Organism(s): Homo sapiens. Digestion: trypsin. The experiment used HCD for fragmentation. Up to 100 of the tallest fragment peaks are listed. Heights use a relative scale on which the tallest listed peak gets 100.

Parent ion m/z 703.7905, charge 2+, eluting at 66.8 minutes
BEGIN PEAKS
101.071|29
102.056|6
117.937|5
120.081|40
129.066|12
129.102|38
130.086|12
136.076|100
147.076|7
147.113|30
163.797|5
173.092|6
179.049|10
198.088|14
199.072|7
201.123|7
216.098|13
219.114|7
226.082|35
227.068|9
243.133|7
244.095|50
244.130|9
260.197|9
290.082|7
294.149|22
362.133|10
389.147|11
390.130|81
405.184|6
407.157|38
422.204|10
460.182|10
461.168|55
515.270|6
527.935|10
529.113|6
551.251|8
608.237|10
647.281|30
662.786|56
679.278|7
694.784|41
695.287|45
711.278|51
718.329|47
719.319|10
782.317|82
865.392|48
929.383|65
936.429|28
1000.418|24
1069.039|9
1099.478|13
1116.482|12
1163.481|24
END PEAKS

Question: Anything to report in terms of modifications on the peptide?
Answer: Yes, the peptide carries carbamidomethylation on C7 and oxidation on M10.

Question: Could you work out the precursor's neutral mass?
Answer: The calculation (m/z − 1.00728) × 2 returns 1405.566 Da.

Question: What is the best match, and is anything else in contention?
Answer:
1. QDYAFAC[Carbamidomethyl]EQM[Oxidation]K	99%

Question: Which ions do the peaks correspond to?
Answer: 101.071 -> a1, 102.056 -> immonium E, 120.081 -> immonium F, 129.102 -> y1-H2O, 130.086 -> y1-NH3, 136.076 -> immonium Y, 147.113 -> y1, 216.098 -> a2, 219.114 -> int AF, 226.082 -> b2-H2O, 227.068 -> b2-NH3, 244.095 -> b2, 290.082 -> int C[Carbamidomethyl]E, 294.149 -> y2, 389.147 -> b3-H2O, 390.130 -> b3-NH3, 405.184 -> y3-NH3, 407.157 -> b3, 422.204 -> y3, 460.182 -> b4-H2O, 461.168 -> b4-NH3, 551.251 -> y4, 608.237 -> b5-NH3, 647.281 -> y5-CH4SO, 679.278 -> b6-NH3, 694.784 -> parent-H2O 2+, 695.287 -> parent-NH3 2+, 711.278 -> y5, 782.317 -> y6, 865.392 -> y7-CH4SO, 929.383 -> y7, 936.429 -> y8-CH4SO, 1000.418 -> y8, 1163.481 -> y9

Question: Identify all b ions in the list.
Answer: b2 and b3.

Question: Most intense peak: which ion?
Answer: Assignment for m/z 136.076: immonium Y, i.e. the immonium ion of tyrosine.

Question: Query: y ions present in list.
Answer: y1, y2, y3, y4, y5, y6, y7, y8 and y9.